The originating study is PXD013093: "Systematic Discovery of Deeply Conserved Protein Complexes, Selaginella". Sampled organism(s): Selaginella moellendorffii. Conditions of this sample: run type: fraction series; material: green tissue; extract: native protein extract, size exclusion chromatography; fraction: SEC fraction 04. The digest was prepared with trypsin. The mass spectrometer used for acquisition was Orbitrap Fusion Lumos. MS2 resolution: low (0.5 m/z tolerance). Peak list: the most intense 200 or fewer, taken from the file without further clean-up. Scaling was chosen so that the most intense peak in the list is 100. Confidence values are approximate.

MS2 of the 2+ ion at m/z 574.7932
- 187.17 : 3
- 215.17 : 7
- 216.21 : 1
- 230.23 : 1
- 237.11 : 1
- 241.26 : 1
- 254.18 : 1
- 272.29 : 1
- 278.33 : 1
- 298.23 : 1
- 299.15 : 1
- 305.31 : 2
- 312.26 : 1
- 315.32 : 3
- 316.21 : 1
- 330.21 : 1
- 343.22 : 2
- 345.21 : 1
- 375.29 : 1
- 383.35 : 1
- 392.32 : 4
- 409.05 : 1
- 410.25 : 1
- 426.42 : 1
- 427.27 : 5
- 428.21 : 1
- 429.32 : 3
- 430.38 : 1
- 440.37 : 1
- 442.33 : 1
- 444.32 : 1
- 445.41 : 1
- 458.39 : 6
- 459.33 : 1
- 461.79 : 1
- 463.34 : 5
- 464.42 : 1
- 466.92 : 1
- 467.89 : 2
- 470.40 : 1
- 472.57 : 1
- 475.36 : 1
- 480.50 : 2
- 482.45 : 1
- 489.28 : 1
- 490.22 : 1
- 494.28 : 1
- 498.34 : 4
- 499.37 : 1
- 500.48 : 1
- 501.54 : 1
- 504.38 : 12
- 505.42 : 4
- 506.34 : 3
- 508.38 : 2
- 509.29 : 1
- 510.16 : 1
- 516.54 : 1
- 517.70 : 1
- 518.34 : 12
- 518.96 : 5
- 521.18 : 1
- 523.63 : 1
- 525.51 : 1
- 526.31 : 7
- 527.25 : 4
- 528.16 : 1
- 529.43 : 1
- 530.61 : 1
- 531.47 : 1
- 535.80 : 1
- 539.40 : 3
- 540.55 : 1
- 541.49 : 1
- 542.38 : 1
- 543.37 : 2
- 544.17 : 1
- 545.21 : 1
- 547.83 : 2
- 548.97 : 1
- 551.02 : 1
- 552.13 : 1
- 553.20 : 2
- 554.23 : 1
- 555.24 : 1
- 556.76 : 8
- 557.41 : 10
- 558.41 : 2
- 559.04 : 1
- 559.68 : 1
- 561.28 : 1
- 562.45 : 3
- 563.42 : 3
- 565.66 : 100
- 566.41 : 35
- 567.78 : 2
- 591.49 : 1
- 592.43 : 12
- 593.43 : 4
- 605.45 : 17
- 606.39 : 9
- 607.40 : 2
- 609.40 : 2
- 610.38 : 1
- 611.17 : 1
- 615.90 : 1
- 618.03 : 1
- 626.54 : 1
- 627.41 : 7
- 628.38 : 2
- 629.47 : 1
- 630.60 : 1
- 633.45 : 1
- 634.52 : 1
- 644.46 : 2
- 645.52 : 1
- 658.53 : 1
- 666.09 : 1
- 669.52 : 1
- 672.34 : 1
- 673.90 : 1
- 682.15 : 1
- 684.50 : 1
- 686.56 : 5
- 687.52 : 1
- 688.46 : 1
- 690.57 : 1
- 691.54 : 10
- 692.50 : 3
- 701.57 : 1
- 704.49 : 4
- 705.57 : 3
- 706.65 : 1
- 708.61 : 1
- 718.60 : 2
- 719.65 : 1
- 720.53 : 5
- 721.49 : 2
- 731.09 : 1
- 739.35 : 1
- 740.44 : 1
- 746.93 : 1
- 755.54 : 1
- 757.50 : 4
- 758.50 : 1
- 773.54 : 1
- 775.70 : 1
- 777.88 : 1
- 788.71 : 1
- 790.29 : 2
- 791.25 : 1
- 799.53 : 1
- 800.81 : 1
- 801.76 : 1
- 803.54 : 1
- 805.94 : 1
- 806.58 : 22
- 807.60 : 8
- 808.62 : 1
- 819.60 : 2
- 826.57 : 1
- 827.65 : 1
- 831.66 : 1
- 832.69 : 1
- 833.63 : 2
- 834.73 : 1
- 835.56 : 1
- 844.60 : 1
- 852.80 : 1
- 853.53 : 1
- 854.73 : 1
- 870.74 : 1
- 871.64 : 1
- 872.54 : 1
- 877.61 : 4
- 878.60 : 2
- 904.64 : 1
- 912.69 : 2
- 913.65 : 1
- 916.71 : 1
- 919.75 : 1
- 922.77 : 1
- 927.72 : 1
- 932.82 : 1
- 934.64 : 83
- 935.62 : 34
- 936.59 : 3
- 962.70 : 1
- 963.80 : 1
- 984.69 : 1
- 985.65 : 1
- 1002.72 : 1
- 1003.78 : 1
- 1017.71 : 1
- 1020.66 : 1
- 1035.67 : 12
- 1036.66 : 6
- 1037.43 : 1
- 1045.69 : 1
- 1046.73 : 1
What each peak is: 392.32 is y4 | 463.34 is y5 +A | 592.43 is y6 +E | 691.54 is y7 +V | 806.58 is y8 +D | 877.61 is y9 +A | 934.64 is y10 +G | 1035.67 is y11 +T | 518.34 is y11^2+ | 215.17 is b2 +IT | 343.22 is b4 +GA | 458.39 is b5 +D | 557.41 is b6 +V | 686.56 is b7 +E | 757.50 is b8 +A | 539.40 is b6-H2O | 315.32 is a4 | 565.66 is prec-H2O^2+ | 459.33 is b5 isotope | 464.42 is y5 isotope | 540.55 is b6-H2O isotope | 558.41 is b6 isotope | 593.43 is y6 isotope | 687.52 is b7 isotope | 692.50 is y7 isotope | 758.50 is b8 isotope | 807.60 is y8 isotope | 878.60 is y9 isotope | 935.62 is y10 isotope | 1036.66 is y11 isotope
Leading candidate: ITGADVEASTGK, secure
PTMs: none
Calculated mass: 1147.5721 Da
Error: -0.2 ppm
Explained intensity: 56%
Backbone bonds with an ion: 8 of 11
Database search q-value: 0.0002
Measured neutral mass: 1147.572 Da